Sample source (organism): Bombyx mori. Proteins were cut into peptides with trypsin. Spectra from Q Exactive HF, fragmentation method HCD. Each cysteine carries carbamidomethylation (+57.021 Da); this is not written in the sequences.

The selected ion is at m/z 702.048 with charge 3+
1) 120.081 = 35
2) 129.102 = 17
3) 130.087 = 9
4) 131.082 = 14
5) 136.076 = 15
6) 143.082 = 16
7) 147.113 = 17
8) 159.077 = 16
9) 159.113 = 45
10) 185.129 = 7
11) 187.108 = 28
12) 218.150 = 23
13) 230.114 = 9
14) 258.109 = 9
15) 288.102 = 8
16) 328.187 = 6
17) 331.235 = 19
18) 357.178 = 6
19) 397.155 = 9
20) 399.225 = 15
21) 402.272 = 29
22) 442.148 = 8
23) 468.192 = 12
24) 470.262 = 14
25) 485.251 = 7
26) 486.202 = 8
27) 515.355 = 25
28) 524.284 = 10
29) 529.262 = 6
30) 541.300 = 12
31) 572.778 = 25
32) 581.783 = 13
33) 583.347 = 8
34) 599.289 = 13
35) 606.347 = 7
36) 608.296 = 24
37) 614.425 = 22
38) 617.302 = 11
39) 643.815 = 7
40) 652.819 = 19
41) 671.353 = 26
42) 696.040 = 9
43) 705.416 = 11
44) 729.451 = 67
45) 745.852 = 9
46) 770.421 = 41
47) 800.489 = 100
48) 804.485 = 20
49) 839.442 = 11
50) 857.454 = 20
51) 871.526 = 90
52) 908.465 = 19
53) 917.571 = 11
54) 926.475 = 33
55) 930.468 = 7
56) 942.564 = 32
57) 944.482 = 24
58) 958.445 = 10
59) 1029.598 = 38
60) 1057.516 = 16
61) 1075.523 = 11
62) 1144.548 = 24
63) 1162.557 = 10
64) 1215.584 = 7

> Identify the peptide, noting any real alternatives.
- SVVTHFVSSMSAAADVLALAK	almost certain, 99%

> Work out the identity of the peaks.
{"147.113": "y1", "218.150": "y2", "331.235": "y3", "402.272": "y4", "515.355": "y5", "614.425": "y6", "729.451": "y7", "800.489": "y8", "871.526": "y9", "942.564": "y10", "1029.598": "y11", "187.108": "b2", "524.284": "b5", "671.353": "b6", "770.421": "b7", "857.454": "b8", "944.482": "b9", "1075.523": "b10", "1162.557": "b11", "581.783": "b11^2", "617.302": "b12^2", "652.819": "b13^2", "745.852": "b15^2", "129.102": "y1-H2O", "130.087": "y1-NH3", "839.442": "b8-H2O", "926.475": "b9-H2O", "1057.516": "b10-H2O", "529.262": "b10-H2O^2", "1144.548": "b11-H2O", "572.778": "b11-H2O^2", "1215.584": "b12-H2O", "608.296": "b12-H2O^2", "643.815": "b13-H2O^2", "159.113": "a2", "696.040": "precursor-H2O^3", "131.082": "internal SA-CO", "143.082": "internal AA", "159.077": "internal SA", "185.129": "internal LA", "230.114": "internal SAA", "258.109": "internal AAD", "328.187": "internal DVL", "357.178": "internal AADV", "399.225": "internal ADVL", "485.251": "internal VTHF", "120.081": "immonium F"}

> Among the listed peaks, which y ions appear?
y1, y2, y3, y4, y5, y6, y7, y8, y9, y10 and y11.